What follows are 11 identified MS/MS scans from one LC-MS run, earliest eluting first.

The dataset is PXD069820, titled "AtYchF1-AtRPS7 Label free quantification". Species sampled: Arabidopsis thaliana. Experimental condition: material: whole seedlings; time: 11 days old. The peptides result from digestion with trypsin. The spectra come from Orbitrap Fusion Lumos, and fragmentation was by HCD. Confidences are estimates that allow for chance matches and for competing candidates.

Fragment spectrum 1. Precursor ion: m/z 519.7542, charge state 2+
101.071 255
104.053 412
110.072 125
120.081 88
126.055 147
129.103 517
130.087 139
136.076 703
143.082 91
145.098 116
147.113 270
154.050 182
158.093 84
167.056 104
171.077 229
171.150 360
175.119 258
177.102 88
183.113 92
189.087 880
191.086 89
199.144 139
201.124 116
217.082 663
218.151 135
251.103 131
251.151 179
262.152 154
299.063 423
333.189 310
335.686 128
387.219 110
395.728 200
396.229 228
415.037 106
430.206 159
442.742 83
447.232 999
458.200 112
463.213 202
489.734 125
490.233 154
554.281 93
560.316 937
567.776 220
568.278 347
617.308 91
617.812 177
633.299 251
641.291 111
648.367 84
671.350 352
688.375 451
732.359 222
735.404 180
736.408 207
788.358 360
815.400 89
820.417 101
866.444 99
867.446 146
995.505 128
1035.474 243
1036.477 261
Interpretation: LHFSESYR
How sure: probable
Annotation: 110.072 [immonium H] | 120.081 [immonium F] | 136.076 [immonium Y] | 158.093 [y1-NH3] | 175.119 [y1] | 251.151 [b2] | 463.213 [y7(2+)] | 641.291 [y5] | 788.358 [y6]
Likely also present: KKIDYSMQLNASR (3+, m/z 518.61): 262.152 [y2] | 333.189 [y3] | 447.232 [y4] | 560.316 [y5] | 688.375 [y6] | 735.404 [b6] | 866.444 [b7]

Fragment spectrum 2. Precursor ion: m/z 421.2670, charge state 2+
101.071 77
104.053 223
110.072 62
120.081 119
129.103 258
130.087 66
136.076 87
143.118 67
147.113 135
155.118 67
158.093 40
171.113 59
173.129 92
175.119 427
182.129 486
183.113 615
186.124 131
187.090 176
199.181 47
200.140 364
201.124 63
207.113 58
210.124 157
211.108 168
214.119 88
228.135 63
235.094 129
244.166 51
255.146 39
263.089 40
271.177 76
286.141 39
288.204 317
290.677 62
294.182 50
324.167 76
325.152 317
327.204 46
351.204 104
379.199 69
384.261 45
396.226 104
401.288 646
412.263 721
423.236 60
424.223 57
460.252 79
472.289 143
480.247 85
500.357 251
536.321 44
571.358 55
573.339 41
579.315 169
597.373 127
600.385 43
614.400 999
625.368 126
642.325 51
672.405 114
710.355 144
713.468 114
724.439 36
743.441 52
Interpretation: QVNVLLR
How sure: secure
Annotation: 101.071 [a1] | 158.093 [y1-NH3] | 175.119 [y1] | 186.124 [int. VN-CO] | 200.140 [a2] | 210.124 [b2-H2O] | 211.108 [b2-NH3] | 214.119 [int. VN] | 228.135 [b2] | 271.177 [y2-NH3] | 288.204 [y2] | 324.167 [b3-H2O] | 325.152 [b3-NH3] | 327.204 [int. NVL] | 384.261 [y3-NH3] | 401.288 [y3] | 412.263 [p-H2O(2+)] | 423.236 [b4-H2O] | 424.223 [b4-NH3] | 500.357 [y4] | 536.321 [b5-H2O] | 597.373 [y5-NH3] | 614.400 [y5] | 713.468 [y6]
Likely also present: MMVEGFK (2+, m/z 421.20): 147.113 [y1] | 263.089 [b2] | 294.182 [y2] | 351.204 [y3] | 480.247 [y4] | 579.315 [y5] | 710.355 [y6]

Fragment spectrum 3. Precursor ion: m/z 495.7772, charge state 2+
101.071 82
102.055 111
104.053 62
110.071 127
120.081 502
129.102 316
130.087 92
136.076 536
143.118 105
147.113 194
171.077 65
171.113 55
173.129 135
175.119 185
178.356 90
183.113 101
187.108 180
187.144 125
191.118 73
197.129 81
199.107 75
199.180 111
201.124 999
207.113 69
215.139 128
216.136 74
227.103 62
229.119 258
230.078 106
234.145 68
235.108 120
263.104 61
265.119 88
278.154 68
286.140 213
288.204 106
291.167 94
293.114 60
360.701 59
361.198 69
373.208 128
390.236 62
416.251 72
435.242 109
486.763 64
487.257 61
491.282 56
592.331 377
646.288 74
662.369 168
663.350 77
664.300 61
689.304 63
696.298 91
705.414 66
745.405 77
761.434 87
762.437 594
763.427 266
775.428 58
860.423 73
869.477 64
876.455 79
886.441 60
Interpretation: DLGITTVGSK
How sure: secure
Annotation: 129.102 [y1-H2O] | 130.087 [y1-NH3] | 147.113 [y1] | 201.124 [a2] | 216.136 [y2-H2O] | 229.119 [b2] | 234.145 [y2] | 286.140 [b3] | 291.167 [y3] | 373.208 [y4-NH3] | 390.236 [y4] | 491.282 [y5] | 592.331 [y6] | 705.414 [y7] | 745.405 [y8-NH3] | 762.437 [y8]

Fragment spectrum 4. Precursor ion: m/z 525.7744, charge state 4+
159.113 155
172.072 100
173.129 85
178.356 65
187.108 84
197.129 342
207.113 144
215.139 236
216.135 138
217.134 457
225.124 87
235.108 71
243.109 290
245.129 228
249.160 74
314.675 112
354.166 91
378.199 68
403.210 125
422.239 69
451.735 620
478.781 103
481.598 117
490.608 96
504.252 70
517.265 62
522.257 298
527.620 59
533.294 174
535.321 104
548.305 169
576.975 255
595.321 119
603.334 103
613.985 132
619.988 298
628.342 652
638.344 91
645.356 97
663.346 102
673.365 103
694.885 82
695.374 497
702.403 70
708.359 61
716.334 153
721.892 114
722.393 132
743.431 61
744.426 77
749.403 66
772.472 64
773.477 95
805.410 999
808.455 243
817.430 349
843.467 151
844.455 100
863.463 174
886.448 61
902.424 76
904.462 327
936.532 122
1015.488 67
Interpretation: EIEMQREDLLSKPENIR
How sure: secure
Annotation: 215.139 [a2] | 225.124 [b2-H2O] | 314.675 [y5(2+)] | 354.166 [b3-H2O] | 422.239 [y7(2+)] | 478.781 [y8(2+)] | 490.608 [y12(3+)] | 533.294 [y13(3+)] | 535.321 [y9(2+)] | 576.975 [y14(3+)] | 619.988 [y15(3+)] | 628.342 [y5] | 843.467 [y7]
Likely also present: FSDVDEVIK (2+, m/z 526.27): 235.108 [b2] | 603.334 [y5] | 702.403 [y6] | 817.430 [y7] | 904.462 [y8]

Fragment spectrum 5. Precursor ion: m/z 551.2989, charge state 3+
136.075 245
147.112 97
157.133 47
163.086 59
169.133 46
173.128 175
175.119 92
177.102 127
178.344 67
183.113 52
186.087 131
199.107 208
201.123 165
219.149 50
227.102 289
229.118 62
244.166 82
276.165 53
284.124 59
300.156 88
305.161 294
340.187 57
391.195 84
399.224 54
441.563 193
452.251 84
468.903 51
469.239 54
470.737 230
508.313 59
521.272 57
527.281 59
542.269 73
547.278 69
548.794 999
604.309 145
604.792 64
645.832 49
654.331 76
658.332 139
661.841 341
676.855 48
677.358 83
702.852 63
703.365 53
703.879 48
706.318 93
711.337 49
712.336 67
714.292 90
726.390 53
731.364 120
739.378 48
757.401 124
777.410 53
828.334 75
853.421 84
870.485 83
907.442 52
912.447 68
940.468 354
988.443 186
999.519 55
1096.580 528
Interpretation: VTVDLAIPC[+57.0215]EKPGPR
How sure: probable
Annotation: 173.128 [a2] | 175.119 [y1] | 183.113 [b2-H2O] | 201.123 [b2] | 470.737 [y8(2+)] | 527.281 [y9(2+)] | 676.855 [y12(2+)] | 726.390 [y13(2+)] | 739.378 [b14(2+)] | 940.468 [y8]
Likely also present: AGGFPEPEIVHYNPK (3+, m/z 552.28): 147.112 [y1] | 186.087 [b3] | 244.166 [y2] | 521.272 [y4] | 658.332 [y5] | 757.401 [y6] | 870.485 [y7] | 1096.580 [y9]

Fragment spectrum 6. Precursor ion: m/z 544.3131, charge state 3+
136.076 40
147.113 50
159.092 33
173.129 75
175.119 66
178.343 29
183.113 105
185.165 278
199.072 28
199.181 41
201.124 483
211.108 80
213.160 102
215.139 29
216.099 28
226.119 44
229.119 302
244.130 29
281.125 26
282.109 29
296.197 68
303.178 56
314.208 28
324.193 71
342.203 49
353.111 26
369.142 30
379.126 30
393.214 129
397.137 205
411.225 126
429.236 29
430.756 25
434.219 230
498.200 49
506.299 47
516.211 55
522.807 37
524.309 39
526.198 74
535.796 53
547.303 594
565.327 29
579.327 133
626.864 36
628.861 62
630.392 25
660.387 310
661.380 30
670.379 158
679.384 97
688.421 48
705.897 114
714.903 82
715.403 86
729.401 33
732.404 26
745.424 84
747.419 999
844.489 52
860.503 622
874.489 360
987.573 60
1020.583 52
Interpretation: ASTLLHQIGVHVTAIA
How sure: probable
Annotation: 303.178 [b6-H2O(2+)] | 579.327 [b11(2+)] | 628.861 [b12(2+)] | 670.379 [b13-H2O(2+)] | 679.384 [b13(2+)] | 705.897 [b14-H2O(2+)] | 714.903 [b14(2+)] | 715.403 [b14(2+) M+1] | 1020.583 [b10]
Likely also present: EVISILMQR (2+, m/z 544.81): 175.119 [y1] | 229.119 [b2] | 342.203 [b3] | 429.236 [b4] | 434.219 [y3] | 547.303 [y4] | 660.387 [y5] | 747.419 [y6] | 860.503 [y7]

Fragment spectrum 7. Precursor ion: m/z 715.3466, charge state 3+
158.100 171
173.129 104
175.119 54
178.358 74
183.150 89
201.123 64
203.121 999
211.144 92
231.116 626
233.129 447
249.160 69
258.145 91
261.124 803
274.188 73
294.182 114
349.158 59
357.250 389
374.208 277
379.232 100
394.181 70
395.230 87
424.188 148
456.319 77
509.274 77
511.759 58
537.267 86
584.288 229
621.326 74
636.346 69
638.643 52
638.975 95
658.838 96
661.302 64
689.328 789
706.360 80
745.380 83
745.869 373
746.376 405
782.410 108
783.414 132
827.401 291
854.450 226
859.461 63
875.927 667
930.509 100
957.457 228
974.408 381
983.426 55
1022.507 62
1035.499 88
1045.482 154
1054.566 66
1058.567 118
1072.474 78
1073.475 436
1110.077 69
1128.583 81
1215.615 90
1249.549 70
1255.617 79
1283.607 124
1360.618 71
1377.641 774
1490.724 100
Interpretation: MVYPYLPEEMRNPETFK
How sure: secure
Annotation: 183.150 [int. LP-CO] | 203.121 [a2] | 211.144 [int. LP] | 231.116 [b2] | 233.129 [int. YP-CO] | 261.124 [int. YP] | 294.182 [y2] | 374.208 [int. PYL] | 394.181 [b3] | 395.230 [y3] | 424.188 [int. YPY] | 511.759 [y8(2+)] | 584.288 [y14(3+)] | 621.326 [y5] | 638.643 [y15(3+)] | 638.975 [y15(3+) M+1] | 689.328 [y11(2+)] | 745.869 [y12(2+)] | 746.376 [y12(2+) M+1] | 827.401 [y13(2+)] | 875.927 [y14(2+)] | 957.457 [y15(2+)] | 1022.507 [y8] | 1360.618 [y11-NH3] | 1377.641 [y11] | 1490.724 [y12]

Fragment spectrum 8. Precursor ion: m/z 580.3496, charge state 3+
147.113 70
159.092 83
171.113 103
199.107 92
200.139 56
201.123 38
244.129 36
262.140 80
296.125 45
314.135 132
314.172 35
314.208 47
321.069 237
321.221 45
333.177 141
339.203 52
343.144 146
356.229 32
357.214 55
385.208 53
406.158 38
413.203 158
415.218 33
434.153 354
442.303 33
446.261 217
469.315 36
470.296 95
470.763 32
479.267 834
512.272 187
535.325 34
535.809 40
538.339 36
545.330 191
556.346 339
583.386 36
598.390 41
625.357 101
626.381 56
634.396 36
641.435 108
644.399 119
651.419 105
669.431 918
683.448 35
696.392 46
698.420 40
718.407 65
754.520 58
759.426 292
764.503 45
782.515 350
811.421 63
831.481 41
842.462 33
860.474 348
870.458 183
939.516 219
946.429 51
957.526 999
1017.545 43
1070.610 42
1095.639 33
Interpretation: AKGVSLLLPTDVVIADK
How sure: secure
Annotation: 147.113 [y1] | 171.113 [int. PT-CO] | 199.107 [int. PT] | 200.139 [b2] | 201.123 [int. SL] | 244.129 [y2-H2O] | 262.140 [y2] | 296.125 [int. PTD-H2O] | 314.135 [int. PTD] | 314.172 [int. DVV] | 314.208 [int. SLL] | 333.177 [y3] | 339.203 [b4-NH3] | 356.229 [b4] | 357.214 [int. GVSL] | 413.203 [int. PTDV] | 415.218 [int. TDVV] | 446.261 [y4] | 479.267 [y9(2+)] | 512.272 [int. PTDVV] | 535.809 [y10(2+)] | 538.339 [b6-H2O] | 545.330 [y5] | 556.346 [b6] | 625.357 [int. PTDVVI] | 641.435 [a7] | 644.399 [y6] | 651.419 [b7-H2O] | 669.431 [b7] | 754.520 [a8] | 759.426 [y7] | 764.503 [b8-H2O] | 782.515 [b8] | 842.462 [y8-H2O] | 860.474 [y8] | 939.516 [y9-H2O] | 957.526 [y9] | 1070.610 [y10] | 1095.639 [b11]

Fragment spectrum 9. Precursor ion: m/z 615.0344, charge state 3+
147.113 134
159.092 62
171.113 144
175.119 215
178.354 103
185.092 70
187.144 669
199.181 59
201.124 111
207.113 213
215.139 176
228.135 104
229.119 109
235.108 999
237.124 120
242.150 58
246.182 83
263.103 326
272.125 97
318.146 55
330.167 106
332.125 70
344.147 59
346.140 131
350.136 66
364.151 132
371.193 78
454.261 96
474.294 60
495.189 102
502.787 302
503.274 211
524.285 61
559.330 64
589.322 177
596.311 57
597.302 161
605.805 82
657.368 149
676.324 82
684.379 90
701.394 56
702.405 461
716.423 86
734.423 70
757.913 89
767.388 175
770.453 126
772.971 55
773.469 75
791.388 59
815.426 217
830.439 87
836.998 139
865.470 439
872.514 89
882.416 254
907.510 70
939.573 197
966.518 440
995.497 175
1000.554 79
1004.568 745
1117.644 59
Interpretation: VAGALLIEHPLILPC[+57.0215]VK
How sure: probable
Annotation: 147.113 [y1] | 171.113 [b2] | 228.135 [b3] | 246.182 [y2] | 716.423 [y12(2+)] | 772.971 [y13(2+)] | 773.469 [y13(2+) M+1] | 836.998 [y15(2+)] | 872.514 [y16(2+)] | 939.573 [y8]

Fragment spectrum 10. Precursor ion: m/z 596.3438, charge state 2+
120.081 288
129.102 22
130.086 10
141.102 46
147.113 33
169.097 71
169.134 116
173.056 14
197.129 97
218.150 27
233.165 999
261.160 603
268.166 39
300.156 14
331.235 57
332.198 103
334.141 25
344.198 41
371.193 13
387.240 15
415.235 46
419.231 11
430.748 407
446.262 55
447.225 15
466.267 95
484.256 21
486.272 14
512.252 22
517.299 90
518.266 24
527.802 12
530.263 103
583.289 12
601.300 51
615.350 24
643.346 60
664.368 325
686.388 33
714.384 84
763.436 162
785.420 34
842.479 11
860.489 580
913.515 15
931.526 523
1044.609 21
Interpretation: FIAPVFADLAK
How sure: secure
Annotation: 120.081 [immonium F] | 129.102 [y1-H2O] | 130.086 [y1-NH3] | 141.102 [int. AP-CO] | 147.113 [y1] | 169.097 [int. AP] | 169.134 [int. PV-CO] | 197.129 [int. PV] | 218.150 [y2] | 233.165 [a2] | 261.160 [b2] | 268.166 [int. APV] | 300.156 [int. ADL] | 331.235 [y3] | 332.198 [b3] | 334.141 [int. FAD] | 344.198 [int. PVF] | 371.193 [int. ADLA] | 415.235 [int. APVF] | 430.748 [y8(2+)] | 446.262 [y4] | 447.225 [int. FADL] | 466.267 [y9(2+)] | 517.299 [y5] | 530.263 [int. PVFAD] | 643.346 [int. PVFADL] | 664.368 [y6] | 763.436 [y7] | 842.479 [y8-H2O] | 860.489 [y8] | 913.515 [y9-H2O] | 931.526 [y9] | 1044.609 [y10]

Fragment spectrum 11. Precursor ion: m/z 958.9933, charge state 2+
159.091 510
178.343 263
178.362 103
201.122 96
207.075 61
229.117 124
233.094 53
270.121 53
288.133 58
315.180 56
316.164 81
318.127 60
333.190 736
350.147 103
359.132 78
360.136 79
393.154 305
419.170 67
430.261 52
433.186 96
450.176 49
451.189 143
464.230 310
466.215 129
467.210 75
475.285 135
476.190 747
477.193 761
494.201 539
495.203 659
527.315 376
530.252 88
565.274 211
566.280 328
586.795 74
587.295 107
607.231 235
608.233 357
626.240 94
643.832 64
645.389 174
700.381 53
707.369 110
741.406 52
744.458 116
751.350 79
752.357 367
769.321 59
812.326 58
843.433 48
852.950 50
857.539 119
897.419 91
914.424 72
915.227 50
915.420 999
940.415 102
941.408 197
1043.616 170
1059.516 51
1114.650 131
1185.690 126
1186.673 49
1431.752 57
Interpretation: VEEENMAAWLVGINTLK
How sure: secure
Annotation: 159.091 [immonium W] | 201.122 [a2] | 229.117 [b2] | 475.285 [y4] | 645.389 [y6] | 744.458 [y7] | 857.539 [y8] | 1043.616 [y9] | 1114.650 [y10] | 1185.690 [y11]